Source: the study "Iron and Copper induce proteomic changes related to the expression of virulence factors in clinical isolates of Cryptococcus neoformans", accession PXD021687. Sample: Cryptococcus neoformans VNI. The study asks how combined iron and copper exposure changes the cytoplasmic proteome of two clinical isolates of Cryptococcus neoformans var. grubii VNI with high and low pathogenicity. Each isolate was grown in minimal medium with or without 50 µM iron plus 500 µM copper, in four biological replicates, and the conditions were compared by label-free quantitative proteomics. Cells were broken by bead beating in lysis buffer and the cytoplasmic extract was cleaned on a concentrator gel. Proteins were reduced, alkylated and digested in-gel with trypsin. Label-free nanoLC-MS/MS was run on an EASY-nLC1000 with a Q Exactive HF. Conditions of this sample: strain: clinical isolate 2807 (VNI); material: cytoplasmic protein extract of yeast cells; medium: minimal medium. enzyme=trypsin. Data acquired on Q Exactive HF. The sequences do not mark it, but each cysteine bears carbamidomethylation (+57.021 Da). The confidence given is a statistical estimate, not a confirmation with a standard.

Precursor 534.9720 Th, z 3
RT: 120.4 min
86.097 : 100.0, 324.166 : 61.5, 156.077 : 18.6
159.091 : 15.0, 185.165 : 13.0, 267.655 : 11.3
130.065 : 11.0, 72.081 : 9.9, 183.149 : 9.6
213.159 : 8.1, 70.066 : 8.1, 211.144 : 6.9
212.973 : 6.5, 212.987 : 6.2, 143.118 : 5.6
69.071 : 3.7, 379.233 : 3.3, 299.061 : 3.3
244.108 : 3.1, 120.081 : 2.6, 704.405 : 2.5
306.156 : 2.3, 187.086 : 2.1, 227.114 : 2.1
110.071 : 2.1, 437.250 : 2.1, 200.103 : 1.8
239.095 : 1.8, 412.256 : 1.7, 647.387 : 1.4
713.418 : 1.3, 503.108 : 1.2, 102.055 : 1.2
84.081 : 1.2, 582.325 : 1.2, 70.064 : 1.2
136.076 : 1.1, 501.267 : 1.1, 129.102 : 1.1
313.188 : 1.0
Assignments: y1 156.077, y2 227.114, y3 324.166, y4 437.250, y5 2+ 267.655, y6 647.387, y7 704.405, b2 213.159, b4 412.256, b7 713.418, y3-H2O 306.156, b6-H2O 582.325, a2 185.165, internal IP-CO 183.149, internal AQ 200.103, internal IP 211.144, internal WG 244.108, internal IAQ 313.188, internal PIPA 379.233, immonium P 70.066, immonium V 72.081, immonium L/I 86.097, immonium H 110.071, immonium W 159.091
Rank 1: VIAQSTLWGIPIPAH, probability 0.99
Calculated monoisotopic mass: 1601.8930 Da
Mass error: +0.8 ppm
Intensity explained: 85%
Bonds covered: 10 of 14
From protein: 6-phosphogluconate dehydrogenase, decarboxylating (CNAG_07561, J9VI11)
Precursor neutral mass: 1601.894 Da